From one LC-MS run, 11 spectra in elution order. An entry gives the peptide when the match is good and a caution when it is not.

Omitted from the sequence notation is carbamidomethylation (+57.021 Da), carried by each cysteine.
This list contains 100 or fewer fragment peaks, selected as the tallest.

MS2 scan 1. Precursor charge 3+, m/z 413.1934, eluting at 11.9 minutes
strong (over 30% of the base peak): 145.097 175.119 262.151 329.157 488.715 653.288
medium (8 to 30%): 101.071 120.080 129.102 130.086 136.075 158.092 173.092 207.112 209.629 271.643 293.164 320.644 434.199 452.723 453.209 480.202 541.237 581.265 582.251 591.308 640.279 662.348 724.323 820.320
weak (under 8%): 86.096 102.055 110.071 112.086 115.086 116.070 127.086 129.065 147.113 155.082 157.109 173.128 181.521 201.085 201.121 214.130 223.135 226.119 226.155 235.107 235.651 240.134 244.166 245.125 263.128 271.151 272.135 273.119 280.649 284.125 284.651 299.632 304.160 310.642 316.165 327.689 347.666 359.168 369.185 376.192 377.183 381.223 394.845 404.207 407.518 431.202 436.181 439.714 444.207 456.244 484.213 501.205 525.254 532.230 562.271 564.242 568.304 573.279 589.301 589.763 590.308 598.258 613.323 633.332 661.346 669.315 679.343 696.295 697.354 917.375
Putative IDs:
1) RGGRDDFGDSR (near certain)
Mass error: -1.0 ppm; Taxon: Pisum sativum; Observed mass: 1236.558 Da; Order taken from the database: R4-D5
Peak labels: 175.119 = y1, 262.151 = y2, 434.199 = y4, 581.265 = y5, 696.295 = y6, 484.213 = y8(2+), 541.237 = y10(2+), 214.130 = b2, 271.151 = b3, 271.643 = b5(2+), 329.157 = b6(2+), 431.202 = b8(2+), 488.715 = b9(2+), 532.230 = b10(2+), 157.109 = y1-18, 158.092 = y1-17, 245.125 = y2-17, 359.168 = y3-18, 564.242 = y5-17, 525.254 = b5-17, 263.128 = b5-17(2+), 640.279 = b6-17, 320.644 = b6-17(2+), 480.202 = b9-17(2+), 407.518 = precursor-17(3+), 112.086 = imm R-17, 120.080 = imm F

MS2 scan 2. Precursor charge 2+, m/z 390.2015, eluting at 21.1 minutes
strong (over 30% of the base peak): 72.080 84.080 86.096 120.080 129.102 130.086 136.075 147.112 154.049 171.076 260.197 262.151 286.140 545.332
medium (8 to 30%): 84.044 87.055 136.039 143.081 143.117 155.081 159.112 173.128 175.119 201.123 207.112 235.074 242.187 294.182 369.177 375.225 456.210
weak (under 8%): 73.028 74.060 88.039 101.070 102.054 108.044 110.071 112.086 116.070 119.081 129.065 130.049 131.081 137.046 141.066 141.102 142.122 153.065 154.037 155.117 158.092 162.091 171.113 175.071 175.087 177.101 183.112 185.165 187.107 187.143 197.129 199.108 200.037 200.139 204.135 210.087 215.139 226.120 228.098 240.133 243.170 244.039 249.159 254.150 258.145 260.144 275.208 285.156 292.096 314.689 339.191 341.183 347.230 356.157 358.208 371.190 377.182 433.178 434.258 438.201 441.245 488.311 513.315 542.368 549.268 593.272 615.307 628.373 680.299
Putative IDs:
1) SM[Oxidation]GIDLK (toss-up)
2) SM[Oxidation]GILDK (long shot)
The order of two neighbouring residues is in doubt.
Observed mass: 778.388 Da
Peak labels under the best match: 147.112 = y1, 260.197 = y2, 375.225 = y3, 488.311 = y4, 545.332 = y5, 235.074 = b2, 292.096 = b3, 129.102 = y1-18, 130.086 = y1-17, 242.187 = y2-18, 243.170 = y2-17, 171.076 = b2-64, 228.098 = b3-64, 341.183 = b4-64, 456.210 = b5-64, 286.140 = GID internal, 433.178 = M[Oxidation]GID internal, 84.080 = imm K-17, 86.096 = imm L/I, 88.039 = imm D

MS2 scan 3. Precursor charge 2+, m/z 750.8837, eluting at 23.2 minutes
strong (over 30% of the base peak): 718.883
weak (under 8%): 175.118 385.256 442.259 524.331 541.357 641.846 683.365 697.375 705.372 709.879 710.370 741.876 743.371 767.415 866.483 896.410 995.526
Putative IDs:
1) AM[Oxidation]NGVEVQDRPLR (very likely)
Mass error: +0.9 ppm; Observed mass: 1499.753 Da; Order taken from the database: A1-M2, N3-E6, V7-D9, P11-L12
Peak labels: 175.118 = y1, 385.256 = y3, 541.357 = y4, 442.259 = y7(2+), 641.846 = y11(2+), 524.331 = y4-17, 767.415 = y6-17, 866.483 = y7-17, 995.526 = y8-17, 896.410 = b9-64, 718.883 = precursor-64(2+), 741.876 = precursor-18(2+)

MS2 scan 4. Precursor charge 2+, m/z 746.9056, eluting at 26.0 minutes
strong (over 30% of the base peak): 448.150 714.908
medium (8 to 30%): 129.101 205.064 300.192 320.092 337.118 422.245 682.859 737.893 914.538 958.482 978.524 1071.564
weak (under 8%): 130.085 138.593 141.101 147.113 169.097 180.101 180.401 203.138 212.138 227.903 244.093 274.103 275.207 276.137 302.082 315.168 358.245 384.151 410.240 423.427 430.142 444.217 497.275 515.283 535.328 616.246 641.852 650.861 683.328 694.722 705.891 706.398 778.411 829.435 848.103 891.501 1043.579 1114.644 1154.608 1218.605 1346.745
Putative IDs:
1) KGESLSINEIM[Oxidation]KK (near certain)
Mass error: -0.0 ppm; Taxon: Pisum sativum; Observed mass: 1491.797 Da; Order taken from the database: G2-E3, S4-L5
Peak labels: 147.113 = y1, 275.207 = y2, 422.245 = y3, 535.328 = y4, 778.411 = y6, 891.501 = y7, 978.524 = y8, 682.859 = y12(2+), 315.168 = b3, 515.283 = b5, 829.435 = b8, 958.482 = b9, 1071.564 = b10, 1218.605 = b11, 129.101 = y1-18, 130.085 = y1-17, 358.245 = y3-64, 1114.644 = y10-64, 650.861 = y12-64(2+), 169.097 = b2-17, 497.275 = b5-18, 1154.608 = b11-64, 1043.579 = a10, 714.908 = precursor-64(2+), 737.893 = precursor-18(2+), 274.103 = GES internal

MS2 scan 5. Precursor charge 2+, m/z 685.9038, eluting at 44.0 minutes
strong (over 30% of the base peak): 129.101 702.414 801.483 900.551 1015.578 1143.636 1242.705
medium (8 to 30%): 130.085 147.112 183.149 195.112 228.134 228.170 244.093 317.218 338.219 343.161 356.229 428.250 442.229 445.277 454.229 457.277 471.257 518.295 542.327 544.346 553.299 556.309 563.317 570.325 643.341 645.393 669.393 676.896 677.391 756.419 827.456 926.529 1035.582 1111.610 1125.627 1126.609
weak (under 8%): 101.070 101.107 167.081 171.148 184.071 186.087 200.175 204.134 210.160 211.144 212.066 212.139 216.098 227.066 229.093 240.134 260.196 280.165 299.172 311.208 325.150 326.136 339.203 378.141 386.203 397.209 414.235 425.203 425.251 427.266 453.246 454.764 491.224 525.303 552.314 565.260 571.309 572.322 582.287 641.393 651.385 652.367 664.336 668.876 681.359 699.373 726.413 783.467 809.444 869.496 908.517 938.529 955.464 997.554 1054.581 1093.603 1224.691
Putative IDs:
1) KVQDVVGTVQGIK (near certain)
Mass error: +0.1 ppm; Observed mass: 1369.793 Da; Order taken from the database: none
Peak labels: 147.112 = y1, 260.196 = y2, 317.218 = y3, 445.277 = y4, 544.346 = y5, 645.393 = y6, 702.414 = y7, 801.483 = y8, 900.551 = y9, 1015.578 = y10, 1143.636 = y11, 572.322 = y11(2+), 1242.705 = y12, 228.170 = b2, 356.229 = b3, 471.257 = b4, 570.325 = b5, 669.393 = b6, 726.413 = b7, 827.456 = b8, 414.235 = b8(2+), 926.529 = b9, 1054.581 = b10, 1111.610 = b11, 556.309 = b11(2+), 1224.691 = b12, 129.101 = y1-18, 130.085 = y1-17, 427.266 = y4-18, 428.250 = y4-17, 783.467 = y8-18, 1125.627 = y11-18, 1126.609 = y11-17, 563.317 = y11-18(2+), 210.160 = b2-18, 211.144 = b2-17, 338.219 = b3-18, 339.203 = b3-17, 453.246 = b4-18, 454.229 = b4-17, 552.314 = b5-18, 553.299 = b5-17, 651.385 = b6-18, 652.367 = b6-17, 809.444 = b8-18, 908.517 = b9-18, 454.764 = b9-18(2+), 1093.603 = b11-18, 101.107 = a1, 200.175 = a2, 542.327 = a5, 641.393 = a6, 676.896 = precursor-18(2+), 677.391 = precursor-17(2+), 186.087 = QG internal, 216.098 = QD-28 internal, 228.134 = VQ internal, 244.093 = QD internal, 299.172 = QGI internal, 343.161 = VQD internal, 386.203 = GTVQ internal, 442.229 = VQDV internal, 101.070 = imm Q

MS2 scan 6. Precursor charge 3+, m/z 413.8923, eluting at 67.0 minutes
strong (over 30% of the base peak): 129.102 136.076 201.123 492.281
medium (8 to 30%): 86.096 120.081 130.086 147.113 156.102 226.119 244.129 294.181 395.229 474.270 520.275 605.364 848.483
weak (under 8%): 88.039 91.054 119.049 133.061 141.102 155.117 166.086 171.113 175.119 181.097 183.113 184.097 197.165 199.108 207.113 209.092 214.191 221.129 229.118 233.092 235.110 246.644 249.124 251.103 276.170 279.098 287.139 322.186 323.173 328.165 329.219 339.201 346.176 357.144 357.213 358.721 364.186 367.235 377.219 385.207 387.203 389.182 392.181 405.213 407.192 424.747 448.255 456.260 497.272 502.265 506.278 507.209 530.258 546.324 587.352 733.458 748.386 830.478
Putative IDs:
1) DIYDKIPTFK (near certain)
Mass error: +0.3 ppm; Taxon: Pisum sativum; Observed mass: 1238.655 Da; Order taken from the database: D1-I2
Peak labels: 147.113 = y1, 294.181 = y2, 395.229 = y3, 492.281 = y4, 246.644 = y4(2+), 605.364 = y5, 733.458 = y6, 367.235 = y6(2+), 848.483 = y7, 424.747 = y7(2+), 506.278 = y8(2+), 229.118 = b2, 392.181 = b3, 507.209 = b4, 748.386 = b6, 129.102 = y1-18, 130.086 = y1-17, 276.170 = y2-18, 377.219 = y3-18, 474.270 = y4-18, 587.352 = y5-18, 358.721 = y6-17(2+), 830.478 = y7-18, 497.272 = y8-18(2+), 88.039 = a1, 201.123 = a2, 364.186 = a3, 171.113 = PT-28 internal, 181.097 = PT-18 internal, 199.108 = PT internal, 221.129 = TF-28 internal, 244.129 = DK internal, 249.124 = TF internal, 251.103 = YD-28 internal, 279.098 = YD internal, 328.165 = PTF-18 internal, 346.176 = PTF internal, 357.213 = DKI internal, 407.192 = YDK internal, 520.275 = IYDK internal, 86.096 = imm L/I, 120.081 = imm F, 136.076 = imm Y

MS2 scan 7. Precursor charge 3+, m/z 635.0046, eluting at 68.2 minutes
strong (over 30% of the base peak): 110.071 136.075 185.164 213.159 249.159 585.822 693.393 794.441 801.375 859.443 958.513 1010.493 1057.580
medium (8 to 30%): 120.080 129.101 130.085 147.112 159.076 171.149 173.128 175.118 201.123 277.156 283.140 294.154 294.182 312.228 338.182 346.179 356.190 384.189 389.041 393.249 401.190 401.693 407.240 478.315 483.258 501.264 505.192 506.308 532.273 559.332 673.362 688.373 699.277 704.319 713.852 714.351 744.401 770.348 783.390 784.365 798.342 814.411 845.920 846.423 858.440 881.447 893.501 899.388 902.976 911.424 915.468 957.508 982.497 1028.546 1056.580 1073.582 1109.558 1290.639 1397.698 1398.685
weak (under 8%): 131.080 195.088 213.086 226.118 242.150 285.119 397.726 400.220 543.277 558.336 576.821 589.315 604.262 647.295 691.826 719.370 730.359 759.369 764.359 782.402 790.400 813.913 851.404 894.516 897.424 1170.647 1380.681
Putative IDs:
1) VLVGHPDYEVTGGSVVFK (near certain)
Mass error: +1.7 ppm; Taxon: Pisum sativum; Observed mass: 1901.992 Da; Order taken from the database: V1-L2, G4-H5, P6-Y8, G12-V15
Peak labels: 147.112 = y1, 294.182 = y2, 393.249 = y3, 693.393 = y7, 794.441 = y8, 397.726 = y8(2+), 893.501 = y9, 1397.698 = y13, 845.920 = y16(2+), 213.159 = b2, 312.228 = b3, 506.308 = b5, 881.447 = b8, 1010.493 = b9, 1109.558 = b10, 129.101 = y1-18, 130.085 = y1-17, 277.156 = y2-17, 1380.681 = y13-17, 759.369 = y14-17(2+), 185.164 = a2, 478.315 = a5, 982.497 = a9, 131.080 = TG-28 internal, 159.076 = TG internal, 173.128 = VT-28 internal, 195.088 = GH internal, 201.123 = VT internal, 213.086 = PD internal, 294.154 = VGH internal, 407.240 = LVGH internal, 505.192 = PDYE internal, 604.262 = PDYEV internal, 110.071 = imm H, 120.080 = imm F, 136.075 = imm Y, 846.423 = y16(2+) 13C

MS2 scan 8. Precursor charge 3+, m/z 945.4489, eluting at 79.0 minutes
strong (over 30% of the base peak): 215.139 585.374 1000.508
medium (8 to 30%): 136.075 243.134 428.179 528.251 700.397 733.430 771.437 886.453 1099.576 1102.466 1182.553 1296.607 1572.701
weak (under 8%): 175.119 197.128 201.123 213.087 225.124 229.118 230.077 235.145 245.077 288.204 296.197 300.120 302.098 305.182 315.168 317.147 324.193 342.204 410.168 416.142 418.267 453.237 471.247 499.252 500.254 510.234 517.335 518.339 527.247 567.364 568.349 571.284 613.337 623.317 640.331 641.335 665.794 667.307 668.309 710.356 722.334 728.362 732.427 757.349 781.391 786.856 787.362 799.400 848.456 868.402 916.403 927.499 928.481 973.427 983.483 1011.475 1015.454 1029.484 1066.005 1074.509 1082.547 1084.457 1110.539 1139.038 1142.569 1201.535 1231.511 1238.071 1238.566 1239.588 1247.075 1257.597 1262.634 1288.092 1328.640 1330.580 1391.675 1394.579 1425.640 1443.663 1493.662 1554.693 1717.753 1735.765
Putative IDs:
1) EIVESEGERIDADEYVNDADPSILR (near certain)
Mass error: -0.2 ppm; Taxon: Pisum sativum; Observed mass: 2833.325 Da; Order taken from the database: E1-I2, G7-R9, N17-D18, P21-I23
Peak labels: 175.119 = y1, 288.204 = y2, 585.374 = y5, 700.397 = y6, 771.437 = y7, 1000.508 = y9, 1099.576 = y10, 1262.634 = y11, 1391.675 = y12, 1074.509 = y19(2+), 1139.038 = y20(2+), 1182.553 = y21(2+), 1247.075 = y22(2+), 1296.607 = y23(2+), 243.134 = b2, 342.204 = b3, 471.247 = b4, 1029.484 = b9, 1142.569 = b10, 1257.597 = b11, 1328.640 = b12, 1443.663 = b13, 722.334 = b13(2+), 1572.701 = b14, 786.856 = b14(2+), 1735.765 = b15, 567.364 = y5-18, 568.349 = y5-17, 983.483 = y9-17, 1082.547 = y10-17, 1066.005 = y19-17(2+), 1238.071 = y22-18(2+), 1238.566 = y22-17(2+), 1288.092 = y23-17(2+), 225.124 = b2-18, 324.193 = b3-18, 453.237 = b4-18, 1011.475 = b9-18, 1239.588 = b11-18, 1425.640 = b13-18, 1554.693 = b14-18, 1717.753 = b15-18, 215.139 = a2, 201.123 = SI internal, 213.087 = DP internal, 229.118 = VE internal, 230.077 = ND internal, 245.077 = DE internal, 300.120 = DPS internal, 302.098 = DAD internal, 416.142 = NDAD internal, 136.075 = imm Y, 787.362 = b14(2+) 13C

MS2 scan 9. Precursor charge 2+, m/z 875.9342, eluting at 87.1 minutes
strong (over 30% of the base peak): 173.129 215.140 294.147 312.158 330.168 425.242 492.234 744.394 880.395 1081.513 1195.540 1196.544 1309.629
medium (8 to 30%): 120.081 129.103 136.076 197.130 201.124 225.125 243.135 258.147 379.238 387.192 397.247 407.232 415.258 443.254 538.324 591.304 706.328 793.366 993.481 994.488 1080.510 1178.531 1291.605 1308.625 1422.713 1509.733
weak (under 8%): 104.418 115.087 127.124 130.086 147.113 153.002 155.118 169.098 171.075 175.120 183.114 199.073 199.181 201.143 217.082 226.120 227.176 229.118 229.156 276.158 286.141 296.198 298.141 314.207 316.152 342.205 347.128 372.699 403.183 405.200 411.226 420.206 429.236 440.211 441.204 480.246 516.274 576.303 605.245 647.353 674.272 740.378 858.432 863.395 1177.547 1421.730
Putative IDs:
1) ELSIIDSISSDVSEEK (near certain)
Mass error: +1.1 ppm; Taxon: Pisum sativum; Observed mass: 1749.854 Da; Order taken from the database: E1-L2
Peak labels: 147.113 = y1, 276.158 = y2, 405.200 = y3, 492.234 = y4, 591.304 = y5, 706.328 = y6, 793.366 = y7, 880.395 = y8, 993.481 = y9, 1080.510 = y10, 1195.540 = y11, 1308.625 = y12, 243.135 = b2, 330.168 = b3, 443.254 = b4, 129.103 = y1-18, 130.086 = y1-17, 258.147 = y2-18, 387.192 = y3-18, 1291.605 = y12-17, 225.125 = b2-18, 312.158 = b3-18, 425.242 = b4-18, 538.324 = b5-18, 740.378 = b7-18, 215.140 = a2, 415.258 = a4, 173.129 = LS-28 internal, 183.114 = LS-18 internal, 199.073 = SE-18 internal, 199.181 = II-28 internal, 201.124 = LS internal, 217.082 = SE internal, 227.176 = II internal, 229.118 = ID internal, 296.198 = LSI-18 internal, 298.141 = IDS-18 internal, 314.207 = LSI internal, 316.152 = IDS internal, 342.205 = IID internal, 403.183 = DSIS internal, 429.236 = SIID internal, 994.488 = y9 13C

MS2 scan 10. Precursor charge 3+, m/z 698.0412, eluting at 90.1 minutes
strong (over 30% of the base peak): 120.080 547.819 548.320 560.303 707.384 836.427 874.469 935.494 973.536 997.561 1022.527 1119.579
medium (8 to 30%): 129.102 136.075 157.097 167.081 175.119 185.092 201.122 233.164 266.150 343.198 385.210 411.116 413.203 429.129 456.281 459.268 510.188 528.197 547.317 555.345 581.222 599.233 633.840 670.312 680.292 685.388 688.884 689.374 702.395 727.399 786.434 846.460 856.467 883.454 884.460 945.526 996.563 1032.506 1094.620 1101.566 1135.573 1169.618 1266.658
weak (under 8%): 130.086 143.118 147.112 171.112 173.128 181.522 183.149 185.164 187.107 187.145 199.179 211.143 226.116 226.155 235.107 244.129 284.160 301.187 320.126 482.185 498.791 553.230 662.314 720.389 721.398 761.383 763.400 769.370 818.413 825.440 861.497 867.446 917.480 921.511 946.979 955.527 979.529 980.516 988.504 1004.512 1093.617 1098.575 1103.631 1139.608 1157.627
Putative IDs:
1) KDVLVGDFVPSVEFTGNIR (near certain)
Mass error: +0.8 ppm; Taxon: Pisum sativum; Observed mass: 2091.102 Da; Order taken from the database: K1-D2, G6-D7, F14-T15, G16-I18
Peak labels: 175.119 = y1, 459.268 = y4, 707.384 = y6, 836.427 = y7, 935.494 = y8, 1022.527 = y9, 1119.579 = y10, 244.129 = b2, 343.198 = b3, 456.281 = b4, 555.345 = b5, 727.399 = b7, 874.469 = b8, 973.536 = b9, 1157.627 = b11, 689.374 = y6-18, 818.413 = y7-18, 917.480 = y8-18, 1004.512 = y9-18, 1101.566 = y10-18, 226.116 = b2-18, 955.527 = b9-18, 1139.608 = b11-18, 129.102 = VG-28 internal, 157.097 = VG internal, 167.081 = PS-18 internal, 185.092 = PS internal, 187.107 = SV internal, 266.150 = VPS-18 internal, 284.160 = VPS internal, 320.126 = GDF internal, 385.210 = LVGD internal, 413.203 = PSVE internal, 120.080 = imm F

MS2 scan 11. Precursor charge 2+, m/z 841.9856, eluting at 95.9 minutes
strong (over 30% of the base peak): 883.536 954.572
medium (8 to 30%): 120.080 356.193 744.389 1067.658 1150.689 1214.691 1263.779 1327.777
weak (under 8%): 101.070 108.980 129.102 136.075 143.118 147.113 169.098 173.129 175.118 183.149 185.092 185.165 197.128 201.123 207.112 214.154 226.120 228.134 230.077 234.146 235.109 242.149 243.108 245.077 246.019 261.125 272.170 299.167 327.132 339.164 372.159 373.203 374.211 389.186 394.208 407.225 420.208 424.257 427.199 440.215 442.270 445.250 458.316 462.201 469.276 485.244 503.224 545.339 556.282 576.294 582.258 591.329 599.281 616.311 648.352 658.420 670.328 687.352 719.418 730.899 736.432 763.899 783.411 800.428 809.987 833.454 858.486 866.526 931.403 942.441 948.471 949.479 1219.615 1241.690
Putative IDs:
1) LNQLM[Oxidation]LAPQLSGLLR (near certain)
Mass error: +1.0 ppm; Taxon: Pisum sativum; Observed mass: 1681.957 Da; Order taken from the database: L1-N2, P8-Q9, S11-L14
Peak labels: 175.118 = y1, 545.339 = y5, 658.420 = y6, 883.536 = y8, 442.270 = y8(2+), 954.572 = y9, 1067.658 = y10, 1214.691 = y11, 1327.777 = y12, 228.134 = b2, 356.193 = b3, 469.276 = b4, 616.311 = b5, 800.428 = b7, 1150.689 = y11-64, 1263.779 = y12-64, 719.418 = y13-18(2+), 339.164 = b3-17, 599.281 = b5-17, 736.432 = b7-64, 783.411 = b7-17, 809.987 = precursor-64(2+), 169.098 = AP internal, 173.129 = LS-28 internal, 201.123 = LS internal, 214.154 = QL-28 internal, 226.120 = PQ internal, 242.149 = QL internal, 243.108 = NQ internal, 261.125 = LM[Oxidation] internal, 374.211 = LM[Oxidation]L internal, 389.186 = QLM[Oxidation] internal, 445.250 = LM[Oxidation]LA internal, 503.224 = NQLM[Oxidation] internal, 101.070 = imm Q

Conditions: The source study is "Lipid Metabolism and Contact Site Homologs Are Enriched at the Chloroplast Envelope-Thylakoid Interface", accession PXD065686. Sample: Lathyrus oleraceus. Sample conditions: material: chloroplast membrane fraction; extract: sucrose gradient membrane fraction, in-gel tryptic digest. Proteins were digested with trypsin. Spectra from Orbitrap Eclipse.